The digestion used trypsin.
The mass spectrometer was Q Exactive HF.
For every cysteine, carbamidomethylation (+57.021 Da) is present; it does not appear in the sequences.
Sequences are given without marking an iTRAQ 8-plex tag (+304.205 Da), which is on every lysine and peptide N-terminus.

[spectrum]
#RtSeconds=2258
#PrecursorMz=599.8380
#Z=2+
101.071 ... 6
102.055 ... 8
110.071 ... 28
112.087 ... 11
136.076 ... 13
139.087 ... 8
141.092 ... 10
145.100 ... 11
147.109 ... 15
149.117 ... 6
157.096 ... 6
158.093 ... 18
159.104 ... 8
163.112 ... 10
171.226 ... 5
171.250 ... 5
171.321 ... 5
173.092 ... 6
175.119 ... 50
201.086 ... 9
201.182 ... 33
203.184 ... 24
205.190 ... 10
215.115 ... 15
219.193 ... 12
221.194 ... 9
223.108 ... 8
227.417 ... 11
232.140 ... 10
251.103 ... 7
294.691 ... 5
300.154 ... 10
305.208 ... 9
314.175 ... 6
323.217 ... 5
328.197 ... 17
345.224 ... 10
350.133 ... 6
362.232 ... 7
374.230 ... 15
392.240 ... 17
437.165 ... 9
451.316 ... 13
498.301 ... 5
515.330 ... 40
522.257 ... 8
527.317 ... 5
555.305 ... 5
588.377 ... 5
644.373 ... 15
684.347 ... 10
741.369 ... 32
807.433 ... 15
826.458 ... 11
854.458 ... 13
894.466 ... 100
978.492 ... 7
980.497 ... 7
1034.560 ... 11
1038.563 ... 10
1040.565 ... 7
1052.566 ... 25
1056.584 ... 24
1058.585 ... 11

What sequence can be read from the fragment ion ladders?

The precursor sits at m/z 599.8380 with charge 2+, so the neutral mass is 1197.661 Da.

y ladder (C-terminus first), start = water + proton (19.018):
y1 175.119: +156.101 = R
y2 232.140: +57.021 = G
y3 345.224: +113.084 = L/I
y5 515.330: +170.106 = a gap consistent with A + V, or G + L/I
y6 644.373: +129.043 = E
y7 807.433: +163.060 = Y
Spacing between the final y ion and MH+: 391.24 = S with the terminal +304.21

Reading the b ions from the N-terminus, with a proton (1.007) as the start:
b1 392.240: +391.233 = S with the terminal +304.21
b2 555.305: +163.065 = Y
b3 684.347: +129.042 = E
b4 741.369: +57.022 = G
b5 854.458: +113.089 = L/I
Last b ion to MH+ minus water: 326.20 = an unassigned stretch

Spectrum assigned to SYEGLLGR (calc. 1197.666 Da). Telling L from I takes more than these masses.

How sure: firm
Identified fragments:
102.055 → Imm-E
112.087 → Imm-R-NH3
136.076 → Imm-Y
158.093 → y1-NH3
175.119 → y1
215.115 → y2-NH3
232.140 → y2
300.154 → int EGL
314.175 → y6-NH3^2+
328.197 → y3-NH3
345.224 → y3
350.133 → int YEG
392.240 → b1
498.301 → y5-NH3
515.330 → y5
527.317 → a2
555.305 → b2
644.373 → y6
684.347 → b3
741.369 → b4
807.433 → y7
826.458 → a5
854.458 → b5